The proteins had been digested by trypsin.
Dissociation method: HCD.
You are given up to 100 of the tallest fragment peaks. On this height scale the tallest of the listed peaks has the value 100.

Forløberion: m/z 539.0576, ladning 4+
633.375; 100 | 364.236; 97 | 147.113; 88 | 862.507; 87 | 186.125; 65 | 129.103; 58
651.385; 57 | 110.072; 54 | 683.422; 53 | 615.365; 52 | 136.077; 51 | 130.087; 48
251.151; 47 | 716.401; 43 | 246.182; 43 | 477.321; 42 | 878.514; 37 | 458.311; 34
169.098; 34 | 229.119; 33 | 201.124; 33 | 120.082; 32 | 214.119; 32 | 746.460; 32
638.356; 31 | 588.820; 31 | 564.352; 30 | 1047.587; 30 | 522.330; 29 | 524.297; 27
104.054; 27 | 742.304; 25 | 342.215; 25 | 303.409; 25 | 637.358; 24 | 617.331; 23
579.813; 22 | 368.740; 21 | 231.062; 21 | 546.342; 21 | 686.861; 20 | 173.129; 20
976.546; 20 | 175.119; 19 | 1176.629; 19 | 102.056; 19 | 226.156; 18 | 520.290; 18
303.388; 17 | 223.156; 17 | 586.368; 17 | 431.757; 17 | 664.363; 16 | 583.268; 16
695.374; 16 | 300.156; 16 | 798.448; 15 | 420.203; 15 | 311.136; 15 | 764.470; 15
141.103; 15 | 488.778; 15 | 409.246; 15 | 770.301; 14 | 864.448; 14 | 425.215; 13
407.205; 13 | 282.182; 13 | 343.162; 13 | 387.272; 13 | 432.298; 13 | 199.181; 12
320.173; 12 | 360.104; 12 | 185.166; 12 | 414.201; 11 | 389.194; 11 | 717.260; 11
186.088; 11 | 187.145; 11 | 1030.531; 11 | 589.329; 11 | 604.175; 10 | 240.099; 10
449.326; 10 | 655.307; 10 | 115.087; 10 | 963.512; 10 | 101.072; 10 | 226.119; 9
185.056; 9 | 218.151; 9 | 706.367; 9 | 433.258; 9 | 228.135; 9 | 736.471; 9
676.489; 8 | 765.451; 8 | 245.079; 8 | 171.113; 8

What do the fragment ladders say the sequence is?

A precursor at m/z 539.0576 with charge 4+ means a neutral mass of 2152.201 Da.

Reading from the C-terminal end, the y series starts at water plus a proton (19.018):
y1 147.113: +128.095 = K
y2 246.182: +99.069 = V
y3 409.246: +163.064 = Y
y4 522.330: +113.084 = L/I
y5 637.358: +115.028 = D
y6 765.451: +128.093 = K
y7 862.507: +97.056 = P
y8 976.546: +114.039 = N
y9 1047.587: +71.041 = A
y10 1176.629: +129.042 = E
Intact peptide (MH+) less the final y ion: 976.58 = a gap, left open

b series, N-terminal residue first, counted from a proton (1.007):
b? 364.236: +363.229 = a gap, left open
b? 477.321: +113.085 = L/I
b? 564.352: +87.031 = S
b? 651.385: +87.033 = S
b? 764.470: +113.085 = L/I
b? 878.514: +114.044 = N

Across the two ladders, b 878.514 to the complement of y 1176.629: 99.07 = V

The steps fix (363.229 Da)LSSLNVEANPKDLYVK, where a mass stands for residues that they leave open. L = Leu or Ile.

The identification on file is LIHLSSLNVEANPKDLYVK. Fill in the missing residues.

The gap of 363.229 is LIH, calculated 363.227.
The peptide's calculated mass is 2152.189 Da.

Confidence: secure
Peak identities: 147.11 (y1), 246.18 (y2), 409.25 (y3), 522.33 (y4), 637.36 (y5), 765.45 (y6), 862.51 (y7), 431.76 (y7++), 976.55 (y8), 488.78 (y8++), 1047.59 (y9), 524.30 (y9++), 1176.63 (y10), 588.82 (y10++), 638.36 (y11++), 695.37 (y12++), 364.24 (b3), 477.32 (b4), 564.35 (b5), 651.39 (b6), 764.47 (b7), 878.51 (b8), 589.33 (b11++), 129.10 (y1-H2O), 130.09 (y1-NH3), 579.81 (y10-H2O++), 686.86 (y12-NH3++), 546.34 (b5-H2O), 633.38 (b6-H2O), 746.46 (b7-H2O), 199.18 (a2), 449.33 (a4), 736.47 (a7), 173.13 (int LS-CO), 186.09 (int AN), 186.13 (int NV-CO), 201.12 (int LS), 214.12 (int NV), 223.16 (int IH-CO), 226.16 (int PK), 228.14 (int LN), 229.12 (int VE), 251.15 (int IH), 300.16 (int VEA), 343.16 (int NVE), 414.20 (int NVEA), 425.22 (int HLSS), 617.33 (int PKDLY), 716.40 (int PKDLYV), 102.06 (imm(E)), 110.07 (imm(H)), 136.08 (imm(Y))